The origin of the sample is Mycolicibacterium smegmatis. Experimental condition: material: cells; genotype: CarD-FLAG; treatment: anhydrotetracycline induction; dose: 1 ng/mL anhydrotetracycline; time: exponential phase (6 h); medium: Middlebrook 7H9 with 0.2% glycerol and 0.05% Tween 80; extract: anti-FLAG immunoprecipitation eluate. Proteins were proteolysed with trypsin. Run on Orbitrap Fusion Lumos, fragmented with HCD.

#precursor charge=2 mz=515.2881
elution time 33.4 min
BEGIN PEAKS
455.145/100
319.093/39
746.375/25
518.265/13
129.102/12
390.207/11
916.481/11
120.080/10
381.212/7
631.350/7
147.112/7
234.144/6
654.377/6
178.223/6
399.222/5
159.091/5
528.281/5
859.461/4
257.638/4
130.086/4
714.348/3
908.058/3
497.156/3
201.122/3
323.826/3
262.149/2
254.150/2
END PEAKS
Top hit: LGIDLQGGTR
Assignment confidence: firm
Close rivals: -
Mods: none | Chemical formula: C43H76N14O15 | Precursor mass error: +0.2 ppm | Backbone bonds with an ion: 6 of 9 | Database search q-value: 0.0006 | Protein's organism: Mycolicibacterium smegmatis | Observed mass: 1028.562 Da
Peak assignments:
381.212 b4-H2O
390.207 y4
399.222 b4
518.265 y5
631.350 y6
746.375 y7
859.461 y8
916.481 y9